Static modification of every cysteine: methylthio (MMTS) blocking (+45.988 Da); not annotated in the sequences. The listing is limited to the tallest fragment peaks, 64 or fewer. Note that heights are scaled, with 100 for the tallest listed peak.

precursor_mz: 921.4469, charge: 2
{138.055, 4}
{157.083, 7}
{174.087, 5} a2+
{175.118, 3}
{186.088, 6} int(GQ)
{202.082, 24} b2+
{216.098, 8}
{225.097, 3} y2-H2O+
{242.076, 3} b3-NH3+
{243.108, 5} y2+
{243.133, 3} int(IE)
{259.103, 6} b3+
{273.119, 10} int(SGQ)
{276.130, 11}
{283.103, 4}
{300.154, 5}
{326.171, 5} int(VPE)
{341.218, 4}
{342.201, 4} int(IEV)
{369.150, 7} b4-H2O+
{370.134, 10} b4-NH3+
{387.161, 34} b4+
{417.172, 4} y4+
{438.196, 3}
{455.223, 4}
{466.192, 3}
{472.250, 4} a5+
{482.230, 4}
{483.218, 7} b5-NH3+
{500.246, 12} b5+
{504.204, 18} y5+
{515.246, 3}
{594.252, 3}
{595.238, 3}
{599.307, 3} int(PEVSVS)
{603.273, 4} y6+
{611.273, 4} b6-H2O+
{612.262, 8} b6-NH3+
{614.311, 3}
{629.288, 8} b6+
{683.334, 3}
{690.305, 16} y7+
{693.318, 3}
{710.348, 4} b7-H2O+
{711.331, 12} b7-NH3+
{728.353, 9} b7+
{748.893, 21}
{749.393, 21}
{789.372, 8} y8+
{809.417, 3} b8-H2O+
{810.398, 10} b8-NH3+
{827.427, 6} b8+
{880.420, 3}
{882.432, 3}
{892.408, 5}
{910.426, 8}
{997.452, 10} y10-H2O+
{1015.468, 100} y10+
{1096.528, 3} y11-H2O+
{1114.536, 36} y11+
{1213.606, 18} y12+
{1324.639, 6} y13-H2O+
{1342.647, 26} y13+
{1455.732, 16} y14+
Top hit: NSGQIEVVPEVSVSSSHS
Estimated confidence: very strong, 99%
Modifications: none
Formula: C76H124N22O31
Precursor error: -0.6 ppm
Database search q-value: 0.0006
Protein: PHD finger protein 3 (PHF3, Q92576)
Location: 203-220
Taxon: Homo sapiens
Neutral mass: 1840.879 Da
Residues the ladder does not order: N1-S2, P9-E10, H17-S18

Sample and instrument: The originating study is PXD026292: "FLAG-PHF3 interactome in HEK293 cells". Species sampled: Homo sapiens. Sample details: strain: HEK293T; material: cells (anti-FLAG immunoprecipitate); time: 48 h after transfection. Digestion was done with trypsin. MS/MS on Q Exactive, fragmentation by HCD.